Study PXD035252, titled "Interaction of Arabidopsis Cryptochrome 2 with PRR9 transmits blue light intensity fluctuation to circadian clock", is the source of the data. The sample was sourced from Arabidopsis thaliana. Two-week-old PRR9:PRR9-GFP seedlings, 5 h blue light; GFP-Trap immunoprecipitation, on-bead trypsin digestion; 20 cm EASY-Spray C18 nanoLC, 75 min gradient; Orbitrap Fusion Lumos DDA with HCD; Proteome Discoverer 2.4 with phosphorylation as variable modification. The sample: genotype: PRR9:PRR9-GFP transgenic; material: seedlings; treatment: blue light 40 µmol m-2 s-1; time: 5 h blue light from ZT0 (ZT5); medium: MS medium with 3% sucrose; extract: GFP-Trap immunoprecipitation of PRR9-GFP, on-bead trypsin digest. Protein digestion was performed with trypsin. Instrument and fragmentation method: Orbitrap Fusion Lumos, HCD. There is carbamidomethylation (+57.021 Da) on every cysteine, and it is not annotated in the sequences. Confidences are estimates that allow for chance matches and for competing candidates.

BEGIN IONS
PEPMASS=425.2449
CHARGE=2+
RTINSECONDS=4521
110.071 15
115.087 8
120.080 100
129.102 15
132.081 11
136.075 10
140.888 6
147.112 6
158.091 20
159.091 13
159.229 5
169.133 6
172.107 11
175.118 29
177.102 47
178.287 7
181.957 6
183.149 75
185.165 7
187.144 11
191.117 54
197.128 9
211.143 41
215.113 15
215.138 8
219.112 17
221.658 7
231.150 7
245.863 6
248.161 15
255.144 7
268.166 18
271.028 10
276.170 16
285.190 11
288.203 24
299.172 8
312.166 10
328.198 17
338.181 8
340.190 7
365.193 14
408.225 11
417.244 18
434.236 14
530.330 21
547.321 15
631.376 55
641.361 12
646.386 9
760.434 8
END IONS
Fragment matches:
imm. F: 120.08
y1-NH3: 158.09
y1: 175.12
a2: 191.12
b2: 219.11
y2: 288.20
y3: 417.24
y4: 530.33
y5: 631.38
y6-H2O: 760.43
Best candidate: AFTLELR [99%]
Modifications: none; Formula: C39H64N10O11; Calculated mass: 848.4756 Da; Mass error: -0.4 ppm